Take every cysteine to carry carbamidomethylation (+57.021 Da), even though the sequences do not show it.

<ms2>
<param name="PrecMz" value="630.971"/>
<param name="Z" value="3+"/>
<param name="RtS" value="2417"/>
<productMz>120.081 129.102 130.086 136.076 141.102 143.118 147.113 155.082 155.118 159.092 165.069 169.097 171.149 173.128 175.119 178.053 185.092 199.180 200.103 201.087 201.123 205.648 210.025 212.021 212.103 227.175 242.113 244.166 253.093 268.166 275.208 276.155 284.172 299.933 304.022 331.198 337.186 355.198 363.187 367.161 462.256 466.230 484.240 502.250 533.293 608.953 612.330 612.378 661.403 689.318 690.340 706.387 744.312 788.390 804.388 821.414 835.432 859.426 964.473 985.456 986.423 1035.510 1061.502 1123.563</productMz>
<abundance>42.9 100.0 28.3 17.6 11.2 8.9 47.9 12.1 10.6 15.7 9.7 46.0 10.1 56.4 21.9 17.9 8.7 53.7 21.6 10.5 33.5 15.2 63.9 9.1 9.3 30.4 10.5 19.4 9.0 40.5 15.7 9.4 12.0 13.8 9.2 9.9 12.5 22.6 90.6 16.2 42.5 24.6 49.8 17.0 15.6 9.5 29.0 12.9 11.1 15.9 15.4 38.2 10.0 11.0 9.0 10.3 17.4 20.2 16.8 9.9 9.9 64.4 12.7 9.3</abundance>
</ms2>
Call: SLSPGIGYMIQDTEDHK
Match confidence: 80%
Precursor neutral mass: 1889.891 Da
Peak labels:
m/z 129.102: y1-H2O
m/z 173.128: a2
m/z 147.113: y1
m/z 201.123: b2
m/z 612.330: b7
m/z 130.086: y1-NH3
m/z 200.103: y3²⁺
m/z 136.076: Imm-Y
m/z 284.172: y2
m/z 744.312: y6
m/z 985.456: y8

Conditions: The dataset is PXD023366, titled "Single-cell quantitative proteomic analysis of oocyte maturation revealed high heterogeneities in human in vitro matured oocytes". The sample originates from Homo sapiens. Enzymatic digestion was performed using trypsin. The measurements used Q Exactive HF as the mass spectrometer and HCD for fragmentation.